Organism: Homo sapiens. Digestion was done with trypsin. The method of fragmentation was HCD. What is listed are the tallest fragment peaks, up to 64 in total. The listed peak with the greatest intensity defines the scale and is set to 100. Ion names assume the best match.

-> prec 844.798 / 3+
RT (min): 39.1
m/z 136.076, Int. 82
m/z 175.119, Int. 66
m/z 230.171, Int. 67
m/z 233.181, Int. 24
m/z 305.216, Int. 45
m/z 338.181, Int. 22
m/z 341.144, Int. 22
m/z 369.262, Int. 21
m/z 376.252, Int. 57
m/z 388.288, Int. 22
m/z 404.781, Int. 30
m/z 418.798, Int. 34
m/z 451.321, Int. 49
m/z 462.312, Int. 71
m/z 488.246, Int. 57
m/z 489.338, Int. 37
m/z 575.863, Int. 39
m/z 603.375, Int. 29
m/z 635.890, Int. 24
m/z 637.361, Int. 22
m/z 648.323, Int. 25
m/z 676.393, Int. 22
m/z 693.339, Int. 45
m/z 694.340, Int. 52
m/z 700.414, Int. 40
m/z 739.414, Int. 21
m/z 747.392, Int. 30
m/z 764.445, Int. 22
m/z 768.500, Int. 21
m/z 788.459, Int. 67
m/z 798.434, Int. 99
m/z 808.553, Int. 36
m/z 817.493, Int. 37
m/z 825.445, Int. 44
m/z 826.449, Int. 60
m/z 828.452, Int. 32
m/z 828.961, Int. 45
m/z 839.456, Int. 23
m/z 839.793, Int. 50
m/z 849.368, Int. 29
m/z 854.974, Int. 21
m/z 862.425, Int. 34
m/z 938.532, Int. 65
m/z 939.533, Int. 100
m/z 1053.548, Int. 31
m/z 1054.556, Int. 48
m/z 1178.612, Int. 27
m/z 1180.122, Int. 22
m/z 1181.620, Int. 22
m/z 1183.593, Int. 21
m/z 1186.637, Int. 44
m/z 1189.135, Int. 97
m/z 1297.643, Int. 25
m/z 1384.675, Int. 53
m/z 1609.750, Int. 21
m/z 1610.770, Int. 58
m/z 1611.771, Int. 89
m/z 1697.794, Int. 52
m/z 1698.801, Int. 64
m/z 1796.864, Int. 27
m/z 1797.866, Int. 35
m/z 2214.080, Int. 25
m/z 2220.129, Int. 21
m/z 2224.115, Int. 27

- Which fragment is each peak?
  Imm-Y: 136.076
y1: 175.119
cleaved tag: 305.216
y2: 338.181
b1²⁺: 369.262
b2²⁺: 418.798
b3²⁺: 462.312
y5: 637.361
y7: 825.445
y8: 938.532
y9: 1053.548
y14: 1609.750

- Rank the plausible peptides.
  [TMTpro]-K[TMTpro]VSPESNEDISTTVVYR 99%

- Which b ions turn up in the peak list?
  b1, b2 and b3.

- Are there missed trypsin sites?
  Missed cleavages: 1; C-terminal to K1.